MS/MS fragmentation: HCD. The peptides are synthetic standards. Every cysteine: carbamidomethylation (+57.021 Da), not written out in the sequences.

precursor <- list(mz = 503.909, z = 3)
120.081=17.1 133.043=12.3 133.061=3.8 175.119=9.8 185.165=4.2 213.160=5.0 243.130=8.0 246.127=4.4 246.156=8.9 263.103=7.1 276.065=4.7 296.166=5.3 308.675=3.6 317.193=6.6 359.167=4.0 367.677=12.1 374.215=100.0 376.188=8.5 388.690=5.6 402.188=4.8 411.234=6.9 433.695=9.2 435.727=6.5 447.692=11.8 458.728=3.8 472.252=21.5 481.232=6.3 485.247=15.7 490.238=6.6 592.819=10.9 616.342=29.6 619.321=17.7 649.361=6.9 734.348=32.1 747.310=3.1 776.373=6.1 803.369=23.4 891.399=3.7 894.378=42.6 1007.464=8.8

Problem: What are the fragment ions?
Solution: {"175.12": "y1 +R", "246.16": "y2 +A", "317.19": "y3 +A", "374.22": "y4 +G", "616.34": "y6 +LE", "308.68": "y6²⁺", "776.37": "y7 +C", "388.69": "y7²⁺", "891.40": "y8 +D", "359.17": "b3 +SRD", "472.25": "b4 +I", "619.32": "b5 +F", "734.35": "b6 +D", "367.68": "b6²⁺", "894.38": "b7 +C", "447.69": "b7²⁺", "1007.46": "b8 +L", "485.25": "y5-H2O", "243.13": "y5-H2O²⁺", "263.10": "internal FD", "276.07": "internal DC", "376.19": "internal DIF", "120.08": "F immonium", "133.04": "C(cam) immonium"}

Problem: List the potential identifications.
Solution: SRDIFDCLEGAAR - confident